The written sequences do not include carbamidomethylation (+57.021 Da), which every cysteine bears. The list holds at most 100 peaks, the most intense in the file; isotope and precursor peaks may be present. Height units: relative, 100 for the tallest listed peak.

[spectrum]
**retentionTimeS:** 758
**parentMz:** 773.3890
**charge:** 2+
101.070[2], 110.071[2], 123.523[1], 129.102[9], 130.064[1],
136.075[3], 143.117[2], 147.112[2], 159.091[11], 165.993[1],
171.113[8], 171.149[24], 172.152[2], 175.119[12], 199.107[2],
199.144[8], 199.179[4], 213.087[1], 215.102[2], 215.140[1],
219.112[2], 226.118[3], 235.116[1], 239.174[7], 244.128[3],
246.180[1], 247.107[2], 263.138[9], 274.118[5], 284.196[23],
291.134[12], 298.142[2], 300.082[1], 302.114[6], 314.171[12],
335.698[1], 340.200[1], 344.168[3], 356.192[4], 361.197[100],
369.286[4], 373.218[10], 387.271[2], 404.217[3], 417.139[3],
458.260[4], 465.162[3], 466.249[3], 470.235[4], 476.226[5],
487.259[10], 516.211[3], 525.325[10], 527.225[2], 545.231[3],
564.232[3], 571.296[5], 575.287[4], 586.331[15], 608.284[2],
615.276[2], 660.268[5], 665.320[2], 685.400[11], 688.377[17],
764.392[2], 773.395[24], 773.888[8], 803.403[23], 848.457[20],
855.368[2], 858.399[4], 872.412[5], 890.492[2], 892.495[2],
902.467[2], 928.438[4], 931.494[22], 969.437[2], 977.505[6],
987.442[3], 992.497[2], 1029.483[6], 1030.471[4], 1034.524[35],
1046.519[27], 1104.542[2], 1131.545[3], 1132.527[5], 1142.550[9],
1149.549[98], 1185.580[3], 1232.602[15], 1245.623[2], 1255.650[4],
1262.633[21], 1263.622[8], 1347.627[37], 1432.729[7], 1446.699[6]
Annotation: 175.12 y1; 361.20 y2; 476.23 y3; 575.29 y4; 688.38 y5; 803.40 y6; 931.49 y7; 466.25 y7²⁺; 1046.52 y8; 1232.60 y9; 1347.63 y10; 1446.70 y11; 199.14 b2; 314.17 b3; 615.28 b5; 858.40 b7; 1185.58 b10; 344.17 y2-NH3; 665.32 y10-H2O²⁺; 171.15 a2; 215.10 int. VD; 244.13 int. DK; 274.12 int. DW-CO; 302.11 int. DW; 417.14 int. DWD; 516.21 int. VDWD; 545.23 int. DWDK; 159.09 Imm-W; 172.15 a2 isotope
Match: VVDWDKDLVDWR (confident, 99%)
Modified residues: none; Chemical formula: C71H104N18O21; Calculated monoisotopic mass: 1544.7623 Da; Mass error: +0.7 ppm; Share of listed intensity explained: 43%; Cleavages seen: 11 of 11; Precursor neutral mass: 1544.763 Da; Stretches of unproven order: none

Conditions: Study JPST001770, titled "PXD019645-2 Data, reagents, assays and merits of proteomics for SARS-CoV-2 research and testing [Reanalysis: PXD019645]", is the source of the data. Proteins were subjected to digestion with trypsin. Mass spectrometer: Orbitrap Fusion Lumos.